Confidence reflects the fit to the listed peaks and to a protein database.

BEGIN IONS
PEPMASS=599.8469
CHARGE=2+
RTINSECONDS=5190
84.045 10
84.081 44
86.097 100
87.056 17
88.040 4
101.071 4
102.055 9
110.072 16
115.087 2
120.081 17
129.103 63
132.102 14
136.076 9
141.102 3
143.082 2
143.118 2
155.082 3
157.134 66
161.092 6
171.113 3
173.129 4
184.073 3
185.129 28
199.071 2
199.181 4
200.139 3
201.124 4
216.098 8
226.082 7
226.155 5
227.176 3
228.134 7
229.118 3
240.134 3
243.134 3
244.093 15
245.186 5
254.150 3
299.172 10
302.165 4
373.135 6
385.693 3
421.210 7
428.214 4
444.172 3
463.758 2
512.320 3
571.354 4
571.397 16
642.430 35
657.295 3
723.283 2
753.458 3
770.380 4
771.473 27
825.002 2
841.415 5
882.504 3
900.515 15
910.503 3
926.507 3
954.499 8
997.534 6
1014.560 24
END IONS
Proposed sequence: ALNEEAGRLLL [secure, 99%]
Calculated monoisotopic mass: 1197.6717 Da | Mass error: +6.3 ppm | Share of listed intensity explained: 66% | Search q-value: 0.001 | Source protein: Ubiquitin-conjugating enzyme E2 S (UBE2S, Q16763) | Protein's organism: Homo sapiens | Observed mass: 1197.679 Da
Assigned peaks:
m/z 84.045: imm(E-H2O)
m/z 86.097: imm(L/I)
m/z 87.056: imm(N)
m/z 102.055: imm(E)
m/z 132.102: y1
m/z 157.134: a2
m/z 185.129: b2
m/z 200.139: internal LN-CO
m/z 216.098: internal NE-CO
m/z 226.082: internal NE-H2O
m/z 227.176: y2-H2O
m/z 228.134: internal LN
m/z 244.093: internal NE
m/z 245.186: y2
m/z 299.172: b3
m/z 373.135: internal NEE
m/z 421.210: b8^2+
m/z 428.214: b4
m/z 444.172: internal NEEA
m/z 571.397: y5
m/z 642.430: y6
m/z 753.458: y7-H2O
m/z 771.473: y7
m/z 841.415: b8
m/z 882.504: y8-H2O
m/z 900.515: y8
m/z 926.507: a9
m/z 954.499: b9
m/z 997.534: y9-NH3
m/z 1014.560: y9

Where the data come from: This sample is of Homo sapiens origin. The sample: strain: HAP1; material: cultured cells; extract: HLA class I immunopeptides (W6/32 immunoprecipitation). Was there a digestion step? No, the peptides were measured without protease treatment. Instrument: Q Exactive HF, HCD.